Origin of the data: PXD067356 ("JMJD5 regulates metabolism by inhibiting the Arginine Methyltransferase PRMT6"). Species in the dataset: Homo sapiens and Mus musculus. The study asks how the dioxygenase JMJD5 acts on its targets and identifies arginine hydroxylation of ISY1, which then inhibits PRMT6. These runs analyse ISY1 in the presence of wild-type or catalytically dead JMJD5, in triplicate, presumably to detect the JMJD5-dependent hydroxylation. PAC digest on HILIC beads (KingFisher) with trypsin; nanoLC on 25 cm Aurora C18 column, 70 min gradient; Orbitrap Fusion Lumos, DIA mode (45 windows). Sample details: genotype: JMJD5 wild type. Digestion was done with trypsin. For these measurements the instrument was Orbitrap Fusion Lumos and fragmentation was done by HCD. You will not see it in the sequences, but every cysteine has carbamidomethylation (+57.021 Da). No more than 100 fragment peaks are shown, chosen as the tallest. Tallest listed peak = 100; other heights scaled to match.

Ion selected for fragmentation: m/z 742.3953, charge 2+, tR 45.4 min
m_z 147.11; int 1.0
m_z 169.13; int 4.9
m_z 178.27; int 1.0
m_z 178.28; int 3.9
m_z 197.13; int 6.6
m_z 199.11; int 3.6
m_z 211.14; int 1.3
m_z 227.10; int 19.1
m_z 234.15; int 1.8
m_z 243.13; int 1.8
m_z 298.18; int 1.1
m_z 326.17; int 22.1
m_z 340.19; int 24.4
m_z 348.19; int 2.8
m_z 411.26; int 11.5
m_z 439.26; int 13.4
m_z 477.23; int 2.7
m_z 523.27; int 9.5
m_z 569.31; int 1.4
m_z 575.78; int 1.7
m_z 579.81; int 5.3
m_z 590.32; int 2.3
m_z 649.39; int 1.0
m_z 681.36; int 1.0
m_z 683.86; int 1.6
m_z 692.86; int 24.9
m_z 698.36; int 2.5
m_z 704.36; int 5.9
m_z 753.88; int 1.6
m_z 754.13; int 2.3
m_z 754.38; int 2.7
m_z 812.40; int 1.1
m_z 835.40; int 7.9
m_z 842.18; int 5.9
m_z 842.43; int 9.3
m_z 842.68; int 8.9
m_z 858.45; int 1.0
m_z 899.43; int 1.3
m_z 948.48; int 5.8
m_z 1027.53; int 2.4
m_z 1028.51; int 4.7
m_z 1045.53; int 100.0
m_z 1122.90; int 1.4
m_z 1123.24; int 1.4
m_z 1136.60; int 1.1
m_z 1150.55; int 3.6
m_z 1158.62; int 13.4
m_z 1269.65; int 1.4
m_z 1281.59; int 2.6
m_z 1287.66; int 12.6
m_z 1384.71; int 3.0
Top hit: VPELPLMNLENSK - 0.99
Elemental formula: C65H110N16O21S
Intensity explained: 87%
Cleavages seen: 12 of 12
Order not shown by the fragments: none
Fragment ions: 147.11 (y1) | 234.15 (y2) | 348.19 (y3) | 477.23 (y4) | 590.32 (y5) | 704.36 (y6) | 835.40 (y7) | 948.48 (y8) | 1045.53 (y9) | 523.27 (y9(2+)) | 1158.62 (y10) | 579.81 (y10(2+)) | 1287.66 (y11) | 1384.71 (y12) | 692.86 (y12(2+)) | 197.13 (b2) | 326.17 (b3) | 439.26 (b4) | 649.39 (b6) | 1136.60 (b10) | 1027.53 (y9-H2O) | 1028.51 (y9-NH3) | 1269.65 (y11-H2O) | 683.86 (y12-H2O(2+)) | 169.13 (a2) | 298.18 (a3) | 411.26 (a4) | 199.11 (int(PE-CO)) | 211.14 (int(LP)) | 227.10 (int(PE)) | 243.13 (int(EL)) | 340.19 (int(PEL)) | 569.31 (int(PLMNL)) | 681.36 (int(PELPLM)) | 698.36 (int(PLMNLE))